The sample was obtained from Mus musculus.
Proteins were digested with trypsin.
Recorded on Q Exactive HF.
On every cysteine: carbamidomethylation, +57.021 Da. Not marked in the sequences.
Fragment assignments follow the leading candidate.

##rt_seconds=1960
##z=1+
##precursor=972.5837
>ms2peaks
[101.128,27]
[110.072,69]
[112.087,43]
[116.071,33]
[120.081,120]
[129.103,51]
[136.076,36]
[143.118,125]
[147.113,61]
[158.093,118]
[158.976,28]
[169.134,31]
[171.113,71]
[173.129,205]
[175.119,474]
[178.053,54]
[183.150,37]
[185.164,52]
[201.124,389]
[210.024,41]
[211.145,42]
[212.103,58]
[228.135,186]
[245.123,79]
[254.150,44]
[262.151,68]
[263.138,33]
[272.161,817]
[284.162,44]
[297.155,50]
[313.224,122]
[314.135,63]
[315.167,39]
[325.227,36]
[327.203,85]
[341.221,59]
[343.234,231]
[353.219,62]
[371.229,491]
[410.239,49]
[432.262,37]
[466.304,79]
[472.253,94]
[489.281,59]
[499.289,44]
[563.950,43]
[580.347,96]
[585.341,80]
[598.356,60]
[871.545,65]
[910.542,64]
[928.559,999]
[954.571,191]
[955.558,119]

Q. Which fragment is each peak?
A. {"y1": 175.12, "y2": 262.15, "y5": 489.28, "y9": 871.55, "b2": 201.12, "b3": 272.16, "b4": 371.23, "b7": 598.36, "y5-17": 472.25, "y6-17": 585.34, "b5-18": 466.30, "b7-18": 580.35, "a2": 173.13, "a4": 343.23, "precursor-18": 954.57, "precursor-17": 955.56, "VA-28 internal": 143.12, "VA internal": 171.11, "IGG internal": 228.14, "GGIS internal": 315.17, "VIGG internal": 327.20, "AVIG internal": 341.22, "imm(R-17)": 112.09}

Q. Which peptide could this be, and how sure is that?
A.
1. TVAVIGGISR (confidence 0.99)